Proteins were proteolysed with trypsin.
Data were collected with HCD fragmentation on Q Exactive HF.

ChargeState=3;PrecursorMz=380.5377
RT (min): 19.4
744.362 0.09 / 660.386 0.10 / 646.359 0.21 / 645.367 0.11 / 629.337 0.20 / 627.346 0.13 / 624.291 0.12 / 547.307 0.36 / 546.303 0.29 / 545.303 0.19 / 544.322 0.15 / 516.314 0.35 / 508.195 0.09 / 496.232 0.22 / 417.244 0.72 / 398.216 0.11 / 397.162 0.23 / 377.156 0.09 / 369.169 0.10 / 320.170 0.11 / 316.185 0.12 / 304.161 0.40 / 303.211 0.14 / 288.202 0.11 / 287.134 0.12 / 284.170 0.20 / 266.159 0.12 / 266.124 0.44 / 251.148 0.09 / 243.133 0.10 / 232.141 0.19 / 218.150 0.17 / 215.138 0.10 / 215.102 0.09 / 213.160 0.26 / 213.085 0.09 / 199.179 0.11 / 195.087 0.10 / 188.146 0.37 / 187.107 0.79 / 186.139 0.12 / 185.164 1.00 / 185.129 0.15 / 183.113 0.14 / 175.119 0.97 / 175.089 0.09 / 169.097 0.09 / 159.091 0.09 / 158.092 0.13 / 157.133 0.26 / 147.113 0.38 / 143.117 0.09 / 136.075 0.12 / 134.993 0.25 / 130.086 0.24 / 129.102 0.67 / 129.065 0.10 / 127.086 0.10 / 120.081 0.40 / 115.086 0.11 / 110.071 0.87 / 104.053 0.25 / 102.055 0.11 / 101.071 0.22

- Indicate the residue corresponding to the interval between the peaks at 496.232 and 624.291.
  Spacing 128.059 -> glutamine (Q), residue mass 128.059.

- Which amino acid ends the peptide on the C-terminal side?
  R (arginine).

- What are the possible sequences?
  AGHMVQVIER (confidence 0.99)

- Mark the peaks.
  a2 (101.07); Imm-E (102.06); Imm-M (104.05); Imm-H (110.07); b2 (129.07); y1-NH3 (158.09); y1 (175.12); b3 (266.12); y2-NH3 (287.13); y2 (304.16); a4 (369.17); b4 (397.16); y3 (417.24); b5 (496.23); y4 (516.31); b6 (624.29); y5-NH3 (627.35)

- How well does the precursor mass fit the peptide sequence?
  A theoretical m/z of 380.5378 puts the error at -0.4 ppm.